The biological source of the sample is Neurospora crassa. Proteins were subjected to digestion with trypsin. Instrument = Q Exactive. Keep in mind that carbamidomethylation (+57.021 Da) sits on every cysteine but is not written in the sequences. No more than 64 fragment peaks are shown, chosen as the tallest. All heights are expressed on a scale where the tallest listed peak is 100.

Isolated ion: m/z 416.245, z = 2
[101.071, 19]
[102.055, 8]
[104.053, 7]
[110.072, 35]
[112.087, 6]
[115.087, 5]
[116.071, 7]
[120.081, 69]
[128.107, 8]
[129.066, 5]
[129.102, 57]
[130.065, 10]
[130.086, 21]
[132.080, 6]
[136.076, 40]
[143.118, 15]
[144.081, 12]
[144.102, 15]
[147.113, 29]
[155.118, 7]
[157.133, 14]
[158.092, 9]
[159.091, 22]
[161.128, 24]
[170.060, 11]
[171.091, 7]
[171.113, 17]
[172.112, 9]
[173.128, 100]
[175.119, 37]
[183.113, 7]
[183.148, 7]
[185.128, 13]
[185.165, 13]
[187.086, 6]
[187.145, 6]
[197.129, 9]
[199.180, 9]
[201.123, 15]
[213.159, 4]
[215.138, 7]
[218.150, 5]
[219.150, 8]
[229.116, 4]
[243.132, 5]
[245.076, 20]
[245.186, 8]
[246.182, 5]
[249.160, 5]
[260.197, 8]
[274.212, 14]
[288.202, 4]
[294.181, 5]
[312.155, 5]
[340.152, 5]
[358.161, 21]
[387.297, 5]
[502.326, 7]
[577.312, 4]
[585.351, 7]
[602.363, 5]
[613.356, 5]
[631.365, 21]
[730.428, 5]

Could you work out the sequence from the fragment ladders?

Precursor at m/z 416.245 and 2+, hence neutral mass 830.475 Da.

y series read C-terminus first; origin at water plus a proton (19.018):
y1 147.113: +128.095 = K
y2 260.197: +113.084 = L/I
y4 502.326: +242.129 = maybe E + L/I, or K + N; order not shown
y5 631.365: +129.039 = E
y6 730.428: +99.063 = V
Delta mass, final y ion to intact peptide (MH+): 101.05 = T

The steps fix TVE<242.129>LK, where a mass stands for residues that they leave open. L stands for leucine or isoleucine, which have the same mass.

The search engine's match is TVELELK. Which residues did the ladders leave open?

242.129: LE, 242.127 by calculation
Calculated mass 830.475 Da; observed 830.475 Da.

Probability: 0.98
Assignments: a(2) (173.13); y(1)-H2O (129.10); y(1) (147.11); y(1)-NH3 (130.09); y(5) (631.37); b(2) (201.12); E immonium (102.06); y(2) (260.20); b(2)-H2O (183.11); y(4) (502.33); y(6) (730.43); y(5)-H2O (613.36); b(3)-H2O (312.16)